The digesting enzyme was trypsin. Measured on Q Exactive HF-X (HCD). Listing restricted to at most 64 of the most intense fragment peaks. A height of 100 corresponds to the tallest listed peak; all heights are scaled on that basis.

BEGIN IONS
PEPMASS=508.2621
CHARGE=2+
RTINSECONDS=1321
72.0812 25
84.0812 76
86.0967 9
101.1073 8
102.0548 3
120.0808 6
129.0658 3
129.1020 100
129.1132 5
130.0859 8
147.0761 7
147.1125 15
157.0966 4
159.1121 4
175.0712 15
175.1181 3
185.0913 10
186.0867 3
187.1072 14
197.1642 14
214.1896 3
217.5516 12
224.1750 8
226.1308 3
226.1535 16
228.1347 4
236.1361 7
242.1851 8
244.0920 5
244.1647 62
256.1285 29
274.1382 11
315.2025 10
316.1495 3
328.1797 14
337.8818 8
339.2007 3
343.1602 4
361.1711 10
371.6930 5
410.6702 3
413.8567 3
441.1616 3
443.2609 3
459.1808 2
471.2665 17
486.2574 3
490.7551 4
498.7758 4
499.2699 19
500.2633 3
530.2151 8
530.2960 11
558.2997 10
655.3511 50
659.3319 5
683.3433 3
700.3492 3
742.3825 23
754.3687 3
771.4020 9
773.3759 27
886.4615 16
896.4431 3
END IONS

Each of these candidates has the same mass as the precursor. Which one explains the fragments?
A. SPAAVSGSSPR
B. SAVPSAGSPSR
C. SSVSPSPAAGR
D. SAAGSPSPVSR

C (SSVSPSPAAGR).

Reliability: 99%
Peak identities: 72.08 (imm. V); 129.11 (imm. R); 147.08 (a2); 175.07 (b2); 175.12 (y1); 236.14 (y5^2+); 256.13 (b3-18); 274.14 (b3); 328.18 (y7^2+); 343.16 (b4-18); 361.17 (b4); 371.69 (y8^2+); 471.27 (y5); 558.30 (y6); 655.35 (y7); 742.38 (y8)
Probably mixed in: KLNESQAPK (2+, m/z 507.78): 147.11 (y1); 242.19 (b2); 244.16 (y2); 315.20 (y3); 443.26 (y4); 530.30 (y5); 659.33 (y6); 771.40 (b7); 773.38 (y7); 886.46 (y8)